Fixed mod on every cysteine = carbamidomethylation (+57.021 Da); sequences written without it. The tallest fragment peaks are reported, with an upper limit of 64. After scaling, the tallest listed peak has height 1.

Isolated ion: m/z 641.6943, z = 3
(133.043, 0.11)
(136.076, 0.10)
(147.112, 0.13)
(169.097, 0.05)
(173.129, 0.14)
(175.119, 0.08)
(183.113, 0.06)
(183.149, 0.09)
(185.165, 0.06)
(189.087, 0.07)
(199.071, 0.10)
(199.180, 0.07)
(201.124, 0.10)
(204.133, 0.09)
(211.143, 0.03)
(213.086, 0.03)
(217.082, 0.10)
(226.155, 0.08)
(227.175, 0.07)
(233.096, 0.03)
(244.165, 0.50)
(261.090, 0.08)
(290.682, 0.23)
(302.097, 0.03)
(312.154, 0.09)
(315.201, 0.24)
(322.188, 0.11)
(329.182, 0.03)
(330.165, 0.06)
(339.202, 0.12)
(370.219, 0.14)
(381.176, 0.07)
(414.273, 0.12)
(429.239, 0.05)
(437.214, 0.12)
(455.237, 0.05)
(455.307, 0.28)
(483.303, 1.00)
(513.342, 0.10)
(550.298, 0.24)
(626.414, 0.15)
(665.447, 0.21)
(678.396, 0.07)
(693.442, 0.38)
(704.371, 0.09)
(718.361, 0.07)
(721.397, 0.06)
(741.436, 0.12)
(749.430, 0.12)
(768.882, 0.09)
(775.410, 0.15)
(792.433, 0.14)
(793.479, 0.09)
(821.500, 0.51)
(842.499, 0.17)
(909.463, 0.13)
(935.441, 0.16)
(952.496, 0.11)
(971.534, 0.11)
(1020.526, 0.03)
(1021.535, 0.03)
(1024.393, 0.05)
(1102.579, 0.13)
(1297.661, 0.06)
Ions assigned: 147.11: y1, 169.10: AP internal, 183.15: LP-CO internal, 189.09: TD-CO internal, 199.07: TD-H2O internal, 211.14: LP internal, 217.08: TD internal, 226.16: y2-H2O, 233.10: ME-CO internal, 244.17: y2, 261.09: ME internal, 290.68: b5++, 312.15: TDI-H2O internal, 315.20: y3, 330.17: TDI internal, 339.20: PLQ internal, 370.22: b3, 414.27: y4, 455.31: a4, 483.30: b4, 513.34: y5, 626.41: y6, 665.45: a6, 693.44: b6, 821.50: b7, 842.50: y8, 971.53: y9, 1102.58: y10, 1297.66: b11
Possible identities:
1) RVNLPLQMETDIVVAPK (prob. 99%)
PTMs: none; Monoisotopic mass: 1922.0659 Da; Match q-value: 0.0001; Organism: Dreissena polymorpha; Precursor neutral mass: 1922.061 Da; Order not shown by the fragments: R1-N3, T10-D11

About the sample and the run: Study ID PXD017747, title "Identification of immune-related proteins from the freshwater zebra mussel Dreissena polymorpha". The analysed material came from Dreissena polymorpha. The protease used was trypsin. Instrument for these spectra: Q Exactive HF.